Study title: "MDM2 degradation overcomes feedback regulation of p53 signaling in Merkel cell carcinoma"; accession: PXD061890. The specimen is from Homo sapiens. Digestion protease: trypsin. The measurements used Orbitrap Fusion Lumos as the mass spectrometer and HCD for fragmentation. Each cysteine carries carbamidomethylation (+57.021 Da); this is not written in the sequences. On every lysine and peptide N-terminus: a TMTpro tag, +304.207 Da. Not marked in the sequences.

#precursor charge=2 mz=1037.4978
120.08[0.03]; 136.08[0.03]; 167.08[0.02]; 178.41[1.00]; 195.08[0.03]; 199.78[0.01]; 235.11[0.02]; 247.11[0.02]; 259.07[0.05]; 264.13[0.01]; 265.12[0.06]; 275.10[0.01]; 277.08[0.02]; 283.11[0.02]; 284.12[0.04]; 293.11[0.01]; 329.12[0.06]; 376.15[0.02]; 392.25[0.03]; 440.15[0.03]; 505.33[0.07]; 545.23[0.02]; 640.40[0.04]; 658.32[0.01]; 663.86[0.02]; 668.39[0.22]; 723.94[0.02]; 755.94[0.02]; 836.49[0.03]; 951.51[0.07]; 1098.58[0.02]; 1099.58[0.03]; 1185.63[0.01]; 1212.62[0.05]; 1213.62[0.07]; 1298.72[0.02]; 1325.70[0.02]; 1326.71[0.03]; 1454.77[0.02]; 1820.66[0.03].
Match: SLYPADFNIQYEM(ox)Y (confidence 99%)
Mods: oxidation on M13 | Monoisotopic mass: 2072.9726 Da | Precursor mass error: +4.1 ppm | Backbone bonds with an ion: 9 of 13 | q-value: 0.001 | Protein: Integrator complex subunit 10 (INTS10, Q9NVR2) | Residues: 34-47 | Species: Homo sapiens | Observed mass: 2072.981 Da | Specificity: one end was not made by the enzyme
What each peak is: [(120.08, "immonium F"), (136.08, "immonium Y"), (265.12, "y2-CH4SO"), (284.12, "internal PAD"), (329.12, "y2"), (392.25, "b1"), (440.15, "y3-H2O"), (505.33, "b2"), (545.23, "internal PADFN"), (640.40, "a3"), (658.32, "internal PADFNI"), (668.39, "b3"), (836.49, "b5"), (951.51, "b6"), (1098.58, "b7"), (1212.62, "b8"), (1213.62, "b8 isotope"), (1325.70, "b9")]